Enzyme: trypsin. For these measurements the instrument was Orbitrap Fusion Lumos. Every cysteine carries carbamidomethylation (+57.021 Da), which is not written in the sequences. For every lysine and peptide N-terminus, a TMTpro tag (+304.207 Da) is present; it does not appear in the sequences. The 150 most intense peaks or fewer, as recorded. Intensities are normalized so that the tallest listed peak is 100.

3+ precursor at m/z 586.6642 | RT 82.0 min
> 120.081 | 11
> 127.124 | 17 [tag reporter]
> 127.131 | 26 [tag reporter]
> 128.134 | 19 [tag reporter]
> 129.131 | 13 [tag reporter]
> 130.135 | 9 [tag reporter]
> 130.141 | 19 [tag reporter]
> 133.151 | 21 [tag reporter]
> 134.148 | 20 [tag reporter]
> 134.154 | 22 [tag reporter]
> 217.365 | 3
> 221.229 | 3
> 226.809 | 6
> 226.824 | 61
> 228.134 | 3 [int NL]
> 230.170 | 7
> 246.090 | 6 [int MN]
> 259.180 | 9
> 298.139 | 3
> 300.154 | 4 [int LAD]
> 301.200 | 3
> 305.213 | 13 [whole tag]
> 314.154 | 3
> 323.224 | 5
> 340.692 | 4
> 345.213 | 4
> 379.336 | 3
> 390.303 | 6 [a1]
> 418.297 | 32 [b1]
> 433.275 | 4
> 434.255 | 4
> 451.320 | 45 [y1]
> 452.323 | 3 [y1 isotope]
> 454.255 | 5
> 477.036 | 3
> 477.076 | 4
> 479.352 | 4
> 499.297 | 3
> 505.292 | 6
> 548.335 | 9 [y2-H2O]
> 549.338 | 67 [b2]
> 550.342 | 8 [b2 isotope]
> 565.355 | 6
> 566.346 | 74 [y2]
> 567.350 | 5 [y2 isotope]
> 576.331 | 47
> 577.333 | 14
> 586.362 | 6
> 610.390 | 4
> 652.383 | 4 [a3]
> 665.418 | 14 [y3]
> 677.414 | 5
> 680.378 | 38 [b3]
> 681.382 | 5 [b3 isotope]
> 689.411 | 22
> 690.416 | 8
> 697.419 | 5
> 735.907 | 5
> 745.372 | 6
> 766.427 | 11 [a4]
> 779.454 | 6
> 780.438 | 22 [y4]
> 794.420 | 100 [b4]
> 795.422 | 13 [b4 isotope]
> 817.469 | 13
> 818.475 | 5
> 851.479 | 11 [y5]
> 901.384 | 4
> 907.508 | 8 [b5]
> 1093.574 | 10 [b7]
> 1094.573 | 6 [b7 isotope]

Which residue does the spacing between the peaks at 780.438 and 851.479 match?
Gap: 71.041 | Match: alanine (A) | Residue mass: 71.037

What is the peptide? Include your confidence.
LMMNLADVDK
Certainty: firm
Alternatives: none

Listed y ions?
y1, y2, y3, y4 and y5.